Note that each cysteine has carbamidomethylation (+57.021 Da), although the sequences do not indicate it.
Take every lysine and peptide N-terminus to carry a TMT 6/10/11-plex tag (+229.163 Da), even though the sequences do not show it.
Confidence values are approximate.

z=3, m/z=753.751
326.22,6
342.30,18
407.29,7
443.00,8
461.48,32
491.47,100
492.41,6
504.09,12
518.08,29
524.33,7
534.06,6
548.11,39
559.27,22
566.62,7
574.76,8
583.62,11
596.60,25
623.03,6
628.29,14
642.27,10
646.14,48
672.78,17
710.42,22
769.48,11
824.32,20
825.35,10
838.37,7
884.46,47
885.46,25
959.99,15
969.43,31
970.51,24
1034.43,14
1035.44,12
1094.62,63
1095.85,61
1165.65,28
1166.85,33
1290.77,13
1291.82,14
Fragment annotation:
  342.30 y_3
  642.27 y_6
  969.43 y_9
  1165.65 y_11
  559.27 b_3
  769.48 b_5
  884.46 b_6
  491.47 b_7(2+)
  1094.62 b_8
  548.11 b_8(2+)
  596.60 b_9(2+)
  1290.77 b_10
  646.14 b_10(2+)
  959.99 b_16(2+)
  628.29 a_4
  885.46 b_6 iso1
  970.51 y_9 iso1
Shortlist:
1. SELPLDPLPVPTEEGNPLL - 0.90
Mods: only the fixed ones; Intensity explained: 60%; Cleavages seen: 9 of 18; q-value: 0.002; From protein: Neutral amino acid transporter B(0) (SLC1A5, Q15758); Position in protein: 503-521; Protein's organism: Homo sapiens; Order taken from the database: S1-L3, P4-L5, P11-E13, E14-N16, P17-L19

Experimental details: The sample was obtained from Homo sapiens. The sample: material: cells (streptavidin-enriched proximity-labeled proteins); genotype: doxycycline-inducible AT1R-APEX overexpression; extract: biotin-streptavidin enrichment; method: TMT multiplexed labeling, Orbitrap. Digested with trypsin. Fragmentation by CID. Fragment m/z values are accurate only to about 0.5.